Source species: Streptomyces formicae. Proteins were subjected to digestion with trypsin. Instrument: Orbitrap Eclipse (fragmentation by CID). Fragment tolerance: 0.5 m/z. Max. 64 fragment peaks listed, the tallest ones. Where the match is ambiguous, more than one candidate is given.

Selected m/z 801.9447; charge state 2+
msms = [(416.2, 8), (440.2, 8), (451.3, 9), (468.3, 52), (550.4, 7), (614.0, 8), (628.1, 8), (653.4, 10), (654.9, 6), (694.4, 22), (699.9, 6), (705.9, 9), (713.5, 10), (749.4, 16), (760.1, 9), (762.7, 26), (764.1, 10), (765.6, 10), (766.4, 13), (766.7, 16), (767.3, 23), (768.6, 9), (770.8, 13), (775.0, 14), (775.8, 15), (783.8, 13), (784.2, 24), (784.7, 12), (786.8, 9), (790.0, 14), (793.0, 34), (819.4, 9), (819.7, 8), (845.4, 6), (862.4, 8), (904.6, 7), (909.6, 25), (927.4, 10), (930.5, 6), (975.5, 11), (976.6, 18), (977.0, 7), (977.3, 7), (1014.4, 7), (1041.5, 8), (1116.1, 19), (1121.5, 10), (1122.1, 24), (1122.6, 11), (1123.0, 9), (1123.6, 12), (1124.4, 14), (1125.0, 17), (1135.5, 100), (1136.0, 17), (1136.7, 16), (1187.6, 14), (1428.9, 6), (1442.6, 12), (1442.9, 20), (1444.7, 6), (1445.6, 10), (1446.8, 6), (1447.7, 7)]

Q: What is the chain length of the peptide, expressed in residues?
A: It contains 12 residues.

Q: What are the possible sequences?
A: [TMTpro]-YPEPLAPDVAAR - near certain

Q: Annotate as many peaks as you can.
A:
416.2: y_4
909.6: y_9
1135.5: y_11
468.3: b_1
694.4: b_3
904.6: b_5
975.5: b_6
1187.6: b_8
1428.9: b_11
440.2: a_1
793.0: parent-H2O 2+

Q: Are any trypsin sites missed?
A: The peptide contains none.